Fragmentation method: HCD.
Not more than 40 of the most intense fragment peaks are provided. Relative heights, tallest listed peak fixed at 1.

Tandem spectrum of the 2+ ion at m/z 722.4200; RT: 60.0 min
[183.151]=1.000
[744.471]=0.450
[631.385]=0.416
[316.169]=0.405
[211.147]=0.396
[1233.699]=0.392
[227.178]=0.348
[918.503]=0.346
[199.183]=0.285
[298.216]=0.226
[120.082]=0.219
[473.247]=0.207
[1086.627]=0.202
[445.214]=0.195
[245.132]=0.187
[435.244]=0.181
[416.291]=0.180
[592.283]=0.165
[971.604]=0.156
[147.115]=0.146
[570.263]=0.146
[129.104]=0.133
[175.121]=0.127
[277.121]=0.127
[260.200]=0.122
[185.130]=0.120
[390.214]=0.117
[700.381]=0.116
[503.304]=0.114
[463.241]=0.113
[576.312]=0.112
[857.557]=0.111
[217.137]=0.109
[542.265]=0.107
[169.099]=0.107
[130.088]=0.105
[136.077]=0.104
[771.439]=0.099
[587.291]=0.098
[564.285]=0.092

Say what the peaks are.
y1 147.115, y2 260.200, y4 416.291, y6 631.385, y7 744.471, y8 857.557, y9 971.604, y10 1086.627, y11 1233.699, b2 211.147, b4 473.247, b5 587.291, b6 700.381, y1-H2O 129.104, y1-NH3 130.088, b5-NH3 570.263, a2 183.151, int II-CO 199.183, int II 227.178, imm F 120.082

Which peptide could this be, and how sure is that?
  PIFDNIISQGVLK, confident

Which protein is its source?
Renin (REN, P00797), residues 208 to 220.

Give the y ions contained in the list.
y1, y2, y4, y6, y7, y8, y9, y10 and y11.